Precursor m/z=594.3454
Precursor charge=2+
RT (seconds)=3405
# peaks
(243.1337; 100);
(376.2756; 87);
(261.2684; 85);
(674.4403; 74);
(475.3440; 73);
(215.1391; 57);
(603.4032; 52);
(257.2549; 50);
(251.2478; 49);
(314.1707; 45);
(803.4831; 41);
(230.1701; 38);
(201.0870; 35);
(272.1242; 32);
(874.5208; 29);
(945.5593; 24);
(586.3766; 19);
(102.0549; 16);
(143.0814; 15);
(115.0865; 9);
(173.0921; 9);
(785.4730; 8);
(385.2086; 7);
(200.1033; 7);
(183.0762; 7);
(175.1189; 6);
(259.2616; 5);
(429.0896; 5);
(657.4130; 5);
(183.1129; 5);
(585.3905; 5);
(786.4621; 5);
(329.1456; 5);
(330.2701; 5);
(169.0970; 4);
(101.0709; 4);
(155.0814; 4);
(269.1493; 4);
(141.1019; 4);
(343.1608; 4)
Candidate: LEAAEAQVK[TMT6plex]
Confidence in the match: 0.99
Modified residues: a TMT 6/10/11-plex tag on K9
Chemical formula: C49[13C]4H91N12[15N]O17
Monoisotopic mass: 1186.6760 Da
Precursor mass error: +0.2 ppm
Intensity explained: 78%
Bond coverage: 7 of 8
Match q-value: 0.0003
Protein match: Tropomyosin (MGAL_10B038529, A0A8B6F512)
Species: Mytilus galloprovincialis
Precursor neutral mass: 1186.676 Da
Fragment ions:
243.1337	b_2+
376.2756	y_1+
674.4403	y_4+
475.3440	y_2+
215.1391	a_2+
603.4032	y_3+
314.1707	b_3+
803.4831	y_5+
230.1701	cleaved tag
201.0870	int EA
272.1242	int EAA
874.5208	y_6+
945.5593	y_7+
586.3766	y_3-NH3+
102.0549	E immonium
143.0814	int AA
115.0865	int AA-CO
173.0921	int EA-CO
785.4730	y_5-H2O+
385.2086	b_4+
200.1033	int AQ
183.0762	int EA-H2O
657.4130	y_4-NH3+
585.3905	y_3-H2O+
786.4621	y_5-NH3+
329.1456	int EAQ
101.0709	Q immonium
343.1608	int AAEA

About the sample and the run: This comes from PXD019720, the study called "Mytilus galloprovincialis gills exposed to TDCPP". Material from Mytilus galloprovincialis was analysed. The digestion used trypsin. Tandem mass spectra were obtained on LTQ Orbitrap Elite.